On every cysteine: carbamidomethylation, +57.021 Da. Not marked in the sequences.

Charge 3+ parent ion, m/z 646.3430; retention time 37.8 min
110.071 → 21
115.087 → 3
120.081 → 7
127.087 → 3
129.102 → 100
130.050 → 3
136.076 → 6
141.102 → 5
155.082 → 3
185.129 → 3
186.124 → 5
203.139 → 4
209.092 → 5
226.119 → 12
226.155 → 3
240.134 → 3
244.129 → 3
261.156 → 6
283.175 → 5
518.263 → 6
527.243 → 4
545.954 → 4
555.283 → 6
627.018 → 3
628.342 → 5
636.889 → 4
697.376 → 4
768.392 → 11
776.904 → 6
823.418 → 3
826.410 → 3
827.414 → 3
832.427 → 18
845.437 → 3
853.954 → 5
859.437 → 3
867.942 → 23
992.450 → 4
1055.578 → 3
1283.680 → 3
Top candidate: KRIVITGDGDIDHDQALA
ID confidence: 90%
Modified residues: none | Calculated mass: 1936.0014 Da | Share of listed intensity explained: 28% | Source protein: Band 4.1-like protein 2 (EPB41L2, O43491) | Residues: 956-973 | Taxon: Homo sapiens
Explained peaks: imm(H) at 110.07 | y2-H2O at 185.13 | y2 at 203.14 | b14++ at 768.39 | b15-H2O++ at 823.42 | b15++ at 832.43 | b16-NH3++ at 859.44 | b16++ at 867.94 | b10 at 1055.58 | b12 at 1283.68

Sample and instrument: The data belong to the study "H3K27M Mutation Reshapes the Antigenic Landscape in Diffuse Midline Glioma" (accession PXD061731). The sample originates from Homo sapiens. Recorded for this sample: strain: BT245; material: cells; genotype: H3K27M knockout (mutant H3F3A allele disrupted); health: diffuse midline glioma, H3K27-altered; treatment: untreated; medium: tumour stem medium; extract: HLA class I immunoprecipitation (W6/32). No protease was added before measurement. Instrument: Orbitrap Exploris 480; fragmentation: HCD.